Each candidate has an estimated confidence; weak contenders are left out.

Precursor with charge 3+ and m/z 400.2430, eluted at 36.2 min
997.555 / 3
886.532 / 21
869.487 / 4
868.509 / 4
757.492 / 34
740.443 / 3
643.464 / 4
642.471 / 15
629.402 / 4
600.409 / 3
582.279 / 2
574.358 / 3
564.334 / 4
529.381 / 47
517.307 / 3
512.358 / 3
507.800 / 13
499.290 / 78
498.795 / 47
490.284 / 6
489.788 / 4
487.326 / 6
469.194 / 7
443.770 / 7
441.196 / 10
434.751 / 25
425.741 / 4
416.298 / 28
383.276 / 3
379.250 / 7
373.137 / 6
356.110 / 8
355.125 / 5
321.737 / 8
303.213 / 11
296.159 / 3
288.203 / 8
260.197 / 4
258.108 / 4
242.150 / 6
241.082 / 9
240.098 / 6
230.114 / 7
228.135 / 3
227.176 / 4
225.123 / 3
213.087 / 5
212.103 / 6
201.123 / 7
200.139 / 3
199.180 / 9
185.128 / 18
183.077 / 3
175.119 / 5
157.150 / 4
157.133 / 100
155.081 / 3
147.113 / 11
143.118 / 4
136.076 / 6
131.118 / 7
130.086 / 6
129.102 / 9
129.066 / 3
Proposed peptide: ALQEDILLRK
Confidence in the match: confident, 99%
Theoretical neutral mass: 1197.7081 Da | Precursor error: -0.8 ppm | Explained intensity: 74% | Protein: Dystonin (Dst, Q91ZU6) | Protein positions: 5477-5486 | Species: Mus musculus
Interpreted peaks: [(157.133, "a2"), (499.290, "y8-17(2+)"), (498.795, "y8-18(2+)"), (529.381, "y4"), (757.492, "y6"), (416.298, "y3"), (886.532, "y7"), (185.128, "b2"), (642.471, "y5"), (507.800, "y8(2+)"), (147.113, "y1"), (303.213, "y2"), (199.180, "IL-28 internal"), (129.102, "y1-18"), (321.737, "y5(2+)"), (443.770, "y7(2+)"), (379.250, "y6(2+)"), (230.114, "QE-28 internal"), (130.086, "y1-17"), (373.137, "QED internal"), (240.098, "QE-18 internal"), (242.150, "LQ internal"), (355.125, "QED-18 internal"), (227.176, "IL internal"), (258.108, "QE internal"), (200.139, "y3-17(2+)"), (512.358, "y4-17"), (383.276, "LLR internal"), (296.159, "b3-17")]

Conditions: The study's record names Homo sapiens and Mus musculus. The sample: strain: C57BL/6; material: cerebellum; genotype: wild type; extract: whole tissue lysate (8 M urea); method: Orbitrap Exploris 480. The proteins underwent trypsin digestion. Spectra were acquired by HCD fragmentation.